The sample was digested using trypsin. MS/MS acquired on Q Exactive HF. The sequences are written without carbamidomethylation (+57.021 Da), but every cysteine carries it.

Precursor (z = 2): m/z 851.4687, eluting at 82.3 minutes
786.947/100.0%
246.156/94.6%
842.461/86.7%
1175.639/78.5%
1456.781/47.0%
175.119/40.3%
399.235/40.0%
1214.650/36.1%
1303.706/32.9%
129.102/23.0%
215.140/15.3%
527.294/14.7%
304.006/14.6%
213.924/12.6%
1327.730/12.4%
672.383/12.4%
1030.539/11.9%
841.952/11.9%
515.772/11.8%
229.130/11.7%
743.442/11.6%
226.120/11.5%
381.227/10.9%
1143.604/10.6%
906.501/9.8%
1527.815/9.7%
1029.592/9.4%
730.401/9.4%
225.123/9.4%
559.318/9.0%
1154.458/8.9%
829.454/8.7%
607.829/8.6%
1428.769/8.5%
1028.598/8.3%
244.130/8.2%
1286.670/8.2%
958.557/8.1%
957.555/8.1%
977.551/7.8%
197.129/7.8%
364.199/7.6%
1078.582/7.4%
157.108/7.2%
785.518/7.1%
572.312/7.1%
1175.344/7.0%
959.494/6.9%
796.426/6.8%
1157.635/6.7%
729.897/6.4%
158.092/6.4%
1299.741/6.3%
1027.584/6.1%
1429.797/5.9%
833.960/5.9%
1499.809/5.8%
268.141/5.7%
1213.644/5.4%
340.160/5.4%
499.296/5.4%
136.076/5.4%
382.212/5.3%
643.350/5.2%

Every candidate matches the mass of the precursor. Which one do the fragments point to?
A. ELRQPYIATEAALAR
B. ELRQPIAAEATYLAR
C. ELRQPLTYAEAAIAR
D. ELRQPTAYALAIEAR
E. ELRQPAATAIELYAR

Option D.

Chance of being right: 0.99
Identified fragments: 136.076 is imm. Y; 157.108 is y1-H2O; 158.092 is y1-NH3; 175.119 is y1; 215.140 is a2; 225.123 is b2-H2O; 226.120 is int. QP; 229.130 is y2-NH3; 246.156 is y2; 381.227 is b3-H2O; 382.212 is b3-NH3; 399.235 is b3; 499.296 is a4; 515.772 is b9++; 527.294 is b4; 559.318 is y5; 572.312 is b10++; 607.829 is b11++; 643.350 is y12-H2O++; 730.401 is y13++; 743.442 is y7; 786.947 is y14++; 796.426 is b7; 842.461 is p-H2O++; 906.501 is y8; 959.494 is b8; 977.551 is y9; 1030.539 is b9; 1078.582 is y10; 1143.604 is b10; 1157.635 is y11-H2O; 1175.639 is y11; 1214.650 is b11; 1286.670 is y12-NH3; 1299.741 is a12; 1303.706 is y12; 1327.730 is b12; 1456.781 is b13; 1527.815 is b14